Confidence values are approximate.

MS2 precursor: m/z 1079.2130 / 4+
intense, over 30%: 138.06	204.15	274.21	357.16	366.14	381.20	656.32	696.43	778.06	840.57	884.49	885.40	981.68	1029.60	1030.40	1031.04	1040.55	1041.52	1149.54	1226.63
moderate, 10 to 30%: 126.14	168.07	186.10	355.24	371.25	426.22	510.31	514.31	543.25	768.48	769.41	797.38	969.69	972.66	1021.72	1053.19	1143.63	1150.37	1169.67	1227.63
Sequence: none found

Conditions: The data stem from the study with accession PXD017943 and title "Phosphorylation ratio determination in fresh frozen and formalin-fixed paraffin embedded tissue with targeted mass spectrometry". Sample: Homo sapiens. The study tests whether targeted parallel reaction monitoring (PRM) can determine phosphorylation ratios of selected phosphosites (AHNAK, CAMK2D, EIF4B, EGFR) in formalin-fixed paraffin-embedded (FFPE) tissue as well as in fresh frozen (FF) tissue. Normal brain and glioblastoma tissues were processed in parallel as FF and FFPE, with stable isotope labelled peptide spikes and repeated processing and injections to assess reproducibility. Conditions of this sample: material: fresh frozen brain tissue; clinical group: normal brain. Analysis was carried out on Orbitrap Fusion Lumos. MS2 resolution: low (0.5 m/z tolerance).